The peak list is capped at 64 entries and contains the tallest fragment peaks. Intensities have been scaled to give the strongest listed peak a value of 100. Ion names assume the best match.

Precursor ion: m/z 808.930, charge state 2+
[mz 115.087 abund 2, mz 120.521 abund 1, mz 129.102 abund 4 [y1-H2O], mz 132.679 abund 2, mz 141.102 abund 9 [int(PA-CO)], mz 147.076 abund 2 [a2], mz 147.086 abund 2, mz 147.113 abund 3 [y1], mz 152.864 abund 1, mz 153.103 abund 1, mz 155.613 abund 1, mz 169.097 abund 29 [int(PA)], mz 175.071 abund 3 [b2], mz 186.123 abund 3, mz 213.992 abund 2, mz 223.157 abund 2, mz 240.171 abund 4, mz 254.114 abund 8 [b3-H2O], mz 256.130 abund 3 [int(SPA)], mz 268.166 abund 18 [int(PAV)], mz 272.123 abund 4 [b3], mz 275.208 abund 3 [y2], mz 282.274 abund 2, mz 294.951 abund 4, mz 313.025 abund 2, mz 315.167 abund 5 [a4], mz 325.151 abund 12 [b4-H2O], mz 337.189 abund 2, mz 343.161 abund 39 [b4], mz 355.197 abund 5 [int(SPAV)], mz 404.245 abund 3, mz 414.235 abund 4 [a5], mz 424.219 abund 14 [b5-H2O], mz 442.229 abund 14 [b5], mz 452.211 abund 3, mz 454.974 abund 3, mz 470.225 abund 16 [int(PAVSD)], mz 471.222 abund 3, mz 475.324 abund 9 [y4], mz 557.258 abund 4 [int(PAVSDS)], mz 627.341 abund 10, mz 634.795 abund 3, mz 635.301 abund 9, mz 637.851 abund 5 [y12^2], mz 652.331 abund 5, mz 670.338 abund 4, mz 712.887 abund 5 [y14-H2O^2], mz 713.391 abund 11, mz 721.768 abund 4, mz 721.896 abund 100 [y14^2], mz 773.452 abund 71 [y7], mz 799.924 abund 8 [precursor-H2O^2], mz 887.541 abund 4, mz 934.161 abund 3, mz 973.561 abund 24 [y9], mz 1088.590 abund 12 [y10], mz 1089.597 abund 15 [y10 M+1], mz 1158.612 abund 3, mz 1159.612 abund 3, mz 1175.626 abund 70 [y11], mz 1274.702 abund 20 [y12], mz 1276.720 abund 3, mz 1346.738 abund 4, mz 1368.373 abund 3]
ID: SSPAVSDSLPSNSLKK
Confidence: 99%
Mods: none
Chemical formula: C68H117N19O26
Calculated mass: 1615.8417 Da
Explained intensity: 83%
Backbone bonds with an ion: 10 of 15
Protein: Dual specificity mitogen-activated protein kinase kinase 5 (MAP2K5, Q13163)
Protein positions: 132-147
Observed mass: 1615.845 Da
Order not shown by the fragments: S8-L9, P10-N12, S13-L14

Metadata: organism=Homo sapiens. Fragmentation = HCD.